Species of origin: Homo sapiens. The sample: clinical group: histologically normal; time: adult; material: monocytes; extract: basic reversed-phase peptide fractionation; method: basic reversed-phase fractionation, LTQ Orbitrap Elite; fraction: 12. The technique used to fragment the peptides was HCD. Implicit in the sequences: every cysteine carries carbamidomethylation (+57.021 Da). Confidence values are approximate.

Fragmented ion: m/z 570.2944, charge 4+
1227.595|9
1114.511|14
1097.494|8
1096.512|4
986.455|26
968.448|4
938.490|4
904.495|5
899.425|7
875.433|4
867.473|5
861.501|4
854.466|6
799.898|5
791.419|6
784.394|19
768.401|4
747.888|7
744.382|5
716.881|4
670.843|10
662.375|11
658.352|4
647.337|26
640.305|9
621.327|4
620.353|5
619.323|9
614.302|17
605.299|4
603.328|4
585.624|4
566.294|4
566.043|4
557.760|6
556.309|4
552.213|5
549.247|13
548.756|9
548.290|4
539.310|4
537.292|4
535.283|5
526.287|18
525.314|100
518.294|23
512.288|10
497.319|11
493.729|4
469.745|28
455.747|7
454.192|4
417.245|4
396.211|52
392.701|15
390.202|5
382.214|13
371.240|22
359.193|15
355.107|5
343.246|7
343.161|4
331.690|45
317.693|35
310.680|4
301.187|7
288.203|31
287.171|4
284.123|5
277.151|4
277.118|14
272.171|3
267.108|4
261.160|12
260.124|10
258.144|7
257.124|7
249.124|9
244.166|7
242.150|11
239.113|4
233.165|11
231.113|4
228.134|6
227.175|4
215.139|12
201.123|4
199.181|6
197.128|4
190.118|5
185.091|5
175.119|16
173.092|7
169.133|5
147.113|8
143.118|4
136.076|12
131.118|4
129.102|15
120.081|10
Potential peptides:
1. RTIPGHEFLLQSDHETELR: very high
PTMs: none | Mass error: -0.7 ppm | Cleavages seen: 15 of 18 | Source protein: Rho GTPase-activating protein 9 (ARHGAP9, Q9BRR9) | Taxon: Homo sapiens | Order not shown by the fragments: R1-I3, P4-G5
Identified fragments:
* 120.081 = immonium F
* 175.119 = y1
* 197.128 = internal TI-18
* 199.181 = internal LL-28
* 215.139 = internal TI
* 227.175 = internal LL
* 233.165 = internal FL-28
* 239.113 = internal HE-28
* 242.150 = internal LQ
* 249.124 = internal EF-28
* 261.160 = internal FL
* 267.108 = internal HE
* 277.118 = internal EF
* 288.203 = y2
* 331.690 = b6(2+)
* 343.246 = a3
* 371.240 = b3
* 390.202 = internal EFL
* 392.701 = y6(2+)
* 396.211 = b7(2+)
* 417.245 = y3
* 469.745 = b8(2+)
* 493.729 = y8(2+)
* 497.319 = a5
* 518.294 = y4
* 525.314 = b5
* 526.287 = b9(2+)
* 548.756 = y9-18(2+)
* 549.247 = y9-17(2+)
* 557.760 = y9(2+)
* 566.043 = precursor-17(4+)
* 566.294 = precursor-17(4+) isotope
* 605.299 = y10-18(2+)
* 614.302 = y10(2+)
* 647.337 = y5
* 662.375 = b6
* 670.843 = y11(2+)
* 744.382 = y12(2+)
* 747.888 = b13(2+)
* 784.394 = y6
* 791.419 = b7
* 799.898 = y13-18(2+)
* 899.425 = y7
* 938.490 = b8
* 968.448 = y8-18
* 986.455 = y8
* 1097.494 = y9-17
* 1114.511 = y9
* 1227.595 = y10